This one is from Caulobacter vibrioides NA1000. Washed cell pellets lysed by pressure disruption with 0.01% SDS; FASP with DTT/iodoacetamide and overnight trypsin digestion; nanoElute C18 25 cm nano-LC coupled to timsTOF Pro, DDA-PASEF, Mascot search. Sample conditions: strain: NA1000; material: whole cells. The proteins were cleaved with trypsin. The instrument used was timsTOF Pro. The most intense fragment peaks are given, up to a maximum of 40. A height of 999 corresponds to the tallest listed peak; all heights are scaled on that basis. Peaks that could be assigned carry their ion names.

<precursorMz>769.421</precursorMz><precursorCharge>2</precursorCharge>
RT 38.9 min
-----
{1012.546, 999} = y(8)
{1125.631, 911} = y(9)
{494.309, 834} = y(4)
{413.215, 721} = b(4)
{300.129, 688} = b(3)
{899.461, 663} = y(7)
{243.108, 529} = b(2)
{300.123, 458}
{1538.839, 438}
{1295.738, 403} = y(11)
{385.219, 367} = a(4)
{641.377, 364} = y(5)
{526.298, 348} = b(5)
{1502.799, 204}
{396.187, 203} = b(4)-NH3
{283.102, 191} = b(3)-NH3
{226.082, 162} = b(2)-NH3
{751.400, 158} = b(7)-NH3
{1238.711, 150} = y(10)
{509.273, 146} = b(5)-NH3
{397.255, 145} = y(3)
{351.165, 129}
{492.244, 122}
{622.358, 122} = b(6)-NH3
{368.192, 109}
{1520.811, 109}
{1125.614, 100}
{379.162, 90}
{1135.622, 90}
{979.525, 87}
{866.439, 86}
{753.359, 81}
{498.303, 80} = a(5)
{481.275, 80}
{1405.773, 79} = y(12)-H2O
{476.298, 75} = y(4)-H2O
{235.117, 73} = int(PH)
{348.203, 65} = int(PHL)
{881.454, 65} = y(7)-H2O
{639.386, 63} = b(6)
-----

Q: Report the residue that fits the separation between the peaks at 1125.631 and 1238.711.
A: The spacing comes out at 113.080. That corresponds to leucine or isoleucine (L/I), residue mass 113.084.

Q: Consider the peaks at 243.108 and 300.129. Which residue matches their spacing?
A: With a residue mass of 57.021, glycine (G) matches the gap of 57.021.

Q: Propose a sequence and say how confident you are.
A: NQGIILEEFPHLK
Confidence: 0.99

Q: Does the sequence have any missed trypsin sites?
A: No, none.

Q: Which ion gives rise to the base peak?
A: Peak at m/z 1012.546, assigned y(8): the last 8 residues (LEEFPHLK), charge 1+.

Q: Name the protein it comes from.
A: Glutathione S-transferase (CCNA_02516, A0A0H3CAQ4), residues 182 to 194.

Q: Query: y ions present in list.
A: y3, y4, y5, y7, y8, y9, y10 and y11.